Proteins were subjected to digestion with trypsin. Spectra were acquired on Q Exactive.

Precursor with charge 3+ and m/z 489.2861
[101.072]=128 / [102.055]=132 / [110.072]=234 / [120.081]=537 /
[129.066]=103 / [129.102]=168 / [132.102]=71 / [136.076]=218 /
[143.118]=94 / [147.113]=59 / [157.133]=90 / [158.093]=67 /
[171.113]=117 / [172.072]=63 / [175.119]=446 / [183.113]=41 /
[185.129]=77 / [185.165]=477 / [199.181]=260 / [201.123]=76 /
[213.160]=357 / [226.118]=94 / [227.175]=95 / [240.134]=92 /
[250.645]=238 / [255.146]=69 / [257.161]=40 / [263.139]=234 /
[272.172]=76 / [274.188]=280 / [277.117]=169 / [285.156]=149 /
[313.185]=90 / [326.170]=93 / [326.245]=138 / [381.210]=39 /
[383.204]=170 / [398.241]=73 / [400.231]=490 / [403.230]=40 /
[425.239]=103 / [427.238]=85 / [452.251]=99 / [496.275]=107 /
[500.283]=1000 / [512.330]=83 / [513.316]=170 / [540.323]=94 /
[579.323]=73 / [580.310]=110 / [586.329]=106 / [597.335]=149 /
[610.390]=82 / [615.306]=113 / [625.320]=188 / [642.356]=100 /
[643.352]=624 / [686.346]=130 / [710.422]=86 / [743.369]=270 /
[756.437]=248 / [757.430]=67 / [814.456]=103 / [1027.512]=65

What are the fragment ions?
175.119 = y1 +R; 274.188 = y2 +V; 403.230 = y3 +E; 500.283 = y4 +P; 250.645 = y4²⁺; 615.306 = y5 +D; 686.346 = y6 +A; 743.369 = y7 +G; 1027.512 = y10 +GNL; 213.160 = b2 +VI; 326.245 = b3 +L; 610.390 = b6 +IGN; 158.093 = y1-NH3; 257.161 = y2-NH3; 185.165 = a2; 285.156 = int(IGN); 326.170 = int(PEV); 398.241 = int(LIGN); 102.055 = imm E

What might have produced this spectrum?
1) VILIGNLGADPEVR - 99%

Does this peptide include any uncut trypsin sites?
No, none.